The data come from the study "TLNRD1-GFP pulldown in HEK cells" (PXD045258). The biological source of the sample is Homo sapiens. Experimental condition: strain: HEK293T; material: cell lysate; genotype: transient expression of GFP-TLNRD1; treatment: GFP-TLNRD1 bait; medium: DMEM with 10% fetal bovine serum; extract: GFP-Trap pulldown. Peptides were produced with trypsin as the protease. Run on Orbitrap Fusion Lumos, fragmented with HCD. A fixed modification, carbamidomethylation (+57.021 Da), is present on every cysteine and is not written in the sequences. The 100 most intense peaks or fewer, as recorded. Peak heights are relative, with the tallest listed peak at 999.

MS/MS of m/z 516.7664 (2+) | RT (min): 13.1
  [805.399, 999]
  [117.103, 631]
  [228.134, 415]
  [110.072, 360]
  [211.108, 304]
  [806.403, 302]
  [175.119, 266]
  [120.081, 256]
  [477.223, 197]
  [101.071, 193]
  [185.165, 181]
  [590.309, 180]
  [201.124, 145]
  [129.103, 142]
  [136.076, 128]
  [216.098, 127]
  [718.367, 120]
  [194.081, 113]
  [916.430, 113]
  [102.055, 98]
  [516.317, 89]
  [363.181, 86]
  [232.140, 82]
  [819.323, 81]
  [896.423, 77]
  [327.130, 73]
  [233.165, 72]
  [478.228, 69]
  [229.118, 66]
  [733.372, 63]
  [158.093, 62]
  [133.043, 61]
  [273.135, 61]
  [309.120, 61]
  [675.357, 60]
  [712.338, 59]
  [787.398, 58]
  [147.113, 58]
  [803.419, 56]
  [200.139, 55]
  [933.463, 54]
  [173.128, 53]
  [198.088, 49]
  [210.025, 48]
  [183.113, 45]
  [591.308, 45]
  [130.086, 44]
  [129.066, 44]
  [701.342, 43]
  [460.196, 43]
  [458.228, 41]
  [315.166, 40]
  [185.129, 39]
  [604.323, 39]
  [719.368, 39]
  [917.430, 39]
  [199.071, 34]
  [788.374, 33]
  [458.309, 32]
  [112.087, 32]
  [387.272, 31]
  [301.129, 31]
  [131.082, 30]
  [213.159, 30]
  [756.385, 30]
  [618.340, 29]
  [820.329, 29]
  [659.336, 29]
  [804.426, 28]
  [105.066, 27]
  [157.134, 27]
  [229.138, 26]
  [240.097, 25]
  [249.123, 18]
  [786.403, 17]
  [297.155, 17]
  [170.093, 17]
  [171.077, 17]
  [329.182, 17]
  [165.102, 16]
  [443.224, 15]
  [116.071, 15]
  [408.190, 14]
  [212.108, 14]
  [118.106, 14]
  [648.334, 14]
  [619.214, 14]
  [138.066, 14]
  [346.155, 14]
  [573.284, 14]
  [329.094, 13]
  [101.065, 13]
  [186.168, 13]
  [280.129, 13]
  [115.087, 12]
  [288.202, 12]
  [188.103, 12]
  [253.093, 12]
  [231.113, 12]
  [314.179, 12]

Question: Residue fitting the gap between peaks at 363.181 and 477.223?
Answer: Spacing 114.042 -> asparagine (N), residue mass 114.043.

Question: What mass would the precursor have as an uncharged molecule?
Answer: With 1.00728 as the proton mass, (m/z − 1.00728) × 2 = 1031.518 Da.

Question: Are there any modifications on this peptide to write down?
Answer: The answer is no.

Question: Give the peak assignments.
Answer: 175.119 [y(1) +R], 232.140 [y(2) +G], 363.181 [y(3) +M], 477.223 [y(4) +N], 590.309 [y(5) +L], 718.367 [y(6) +Q], 805.399 [y(7) +S], 933.463 [y(8) +Q], 228.134 [b(2) +VQ], 315.166 [b(3) +S], 443.224 [b(4) +Q], 158.093 [y(1)-NH3], 346.155 [y(3)-NH3], 460.196 [y(4)-NH3], 573.284 [y(5)-NH3], 701.342 [y(6)-NH3], 788.374 [y(7)-NH3], 916.430 [y(8)-NH3], 458.228 [y(8)-H2O^2], 211.108 [b(2)-NH3], 297.155 [b(3)-H2O], 200.139 [a(2)], 188.103 [int. QS-CO], 198.088 [int. QS-H2O], 216.098 [int. QS], 329.182 [int. SQL], 101.071 [Imm-Q], 112.087 [Imm-R-NH3], 229.138 [b(2) iso1], 478.228 [y(4) iso1], 591.308 [y(5) iso1], 719.368 [y(6) iso1], 806.403 [y(7) iso1], 917.430 [y(8)-NH3 iso1]

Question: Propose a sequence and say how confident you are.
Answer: VQSQLNMGR
ID confidence: 0.99

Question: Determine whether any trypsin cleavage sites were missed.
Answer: There are none.